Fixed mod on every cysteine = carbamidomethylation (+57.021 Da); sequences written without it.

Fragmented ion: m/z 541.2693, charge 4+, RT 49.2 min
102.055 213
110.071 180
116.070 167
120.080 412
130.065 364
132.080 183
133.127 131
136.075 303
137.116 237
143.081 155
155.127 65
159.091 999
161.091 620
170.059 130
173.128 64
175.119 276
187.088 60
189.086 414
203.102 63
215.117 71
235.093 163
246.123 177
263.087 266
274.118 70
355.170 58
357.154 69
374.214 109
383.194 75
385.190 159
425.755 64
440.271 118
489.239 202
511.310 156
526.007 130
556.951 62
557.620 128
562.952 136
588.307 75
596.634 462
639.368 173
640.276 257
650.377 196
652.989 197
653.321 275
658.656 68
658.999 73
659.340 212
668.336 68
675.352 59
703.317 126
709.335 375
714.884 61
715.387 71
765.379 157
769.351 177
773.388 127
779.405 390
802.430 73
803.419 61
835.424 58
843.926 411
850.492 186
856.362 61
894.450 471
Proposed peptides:
1. TSWTEEEDRIIYQAHKR, probability 99%
Calculated mass: 2161.0552 Da
Error: -3.3 ppm
Explained intensity: 51%
Cleavages seen: 11 of 16
Source protein: Transcriptional activator Myb (MYB, P10242)
Protein positions: 145-161
Fragment assignments:
imm. E: 102.055
imm. H: 110.071
imm. Y: 136.075
imm. W: 159.091
a2: 161.091
y1: 175.119
b2: 189.086
int(SW-CO): 246.123
int(SW): 274.118
b3-H2O: 357.154
y3: 440.271
y4: 511.310
y13+++: 562.952
y14+++: 596.634
y5: 639.368
y10++: 650.377
y15+++: 658.656
y11++: 714.884
y11++ iso1: 715.387
y12++: 779.405
y6: 802.430
y13-NH3++: 835.424
y13++: 843.926
y14++: 894.450

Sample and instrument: The sample is from Homo sapiens. Conditions of this sample: extract: whole proteome; method: triplex SILAC (light/medium/heavy), basic reversed-phase fractionation, Q Exactive; silac mix: light lenalidomide 1 uM, medium lenalidomide 10 uM, heavy DMSO; fraction: 20. Digestion was done with trypsin. MS2 fragmentation method: HCD.